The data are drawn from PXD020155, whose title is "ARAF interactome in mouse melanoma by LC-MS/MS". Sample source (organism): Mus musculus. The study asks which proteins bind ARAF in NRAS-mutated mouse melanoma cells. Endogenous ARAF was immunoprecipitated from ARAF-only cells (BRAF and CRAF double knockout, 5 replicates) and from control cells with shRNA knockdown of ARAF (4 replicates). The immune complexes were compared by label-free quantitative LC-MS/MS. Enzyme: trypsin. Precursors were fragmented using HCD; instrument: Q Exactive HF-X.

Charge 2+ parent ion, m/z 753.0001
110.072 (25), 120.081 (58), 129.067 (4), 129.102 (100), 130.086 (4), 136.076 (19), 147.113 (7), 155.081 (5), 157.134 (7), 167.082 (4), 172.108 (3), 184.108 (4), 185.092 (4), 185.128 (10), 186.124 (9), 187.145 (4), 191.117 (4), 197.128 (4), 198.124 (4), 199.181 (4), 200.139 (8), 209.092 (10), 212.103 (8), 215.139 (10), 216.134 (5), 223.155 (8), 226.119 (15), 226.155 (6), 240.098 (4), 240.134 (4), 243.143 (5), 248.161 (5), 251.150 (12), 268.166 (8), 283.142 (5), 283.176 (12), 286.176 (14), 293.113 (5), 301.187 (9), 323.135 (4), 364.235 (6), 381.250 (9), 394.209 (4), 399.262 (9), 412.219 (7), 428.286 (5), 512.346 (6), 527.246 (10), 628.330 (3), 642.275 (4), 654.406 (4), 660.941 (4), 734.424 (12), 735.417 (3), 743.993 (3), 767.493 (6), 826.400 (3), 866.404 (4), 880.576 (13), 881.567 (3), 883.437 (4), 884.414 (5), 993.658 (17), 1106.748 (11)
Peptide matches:
* ALTLLIILRHLTK (0.99)
Calculated mass: 1503.9865 Da; Intensity explained: 44%; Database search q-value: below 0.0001; Observed mass: 1503.986 Da; Order not shown by the fragments: A1-L2, R9-L11
Annotated peaks: imm H (110.07); y1-H2O (129.10); y1-NH3 (130.09); y1 (147.11); a2 (157.13); b2 (185.13); y2 (248.16); b3-H2O (268.17); b3 (286.18); b4-H2O (381.25); b4 (399.26); b5 (512.35); y5 (654.41); y11++ (660.94); p-H2O++ (743.99); y6 (767.49); y7 (880.58); y8 (993.66); y9 (1106.75)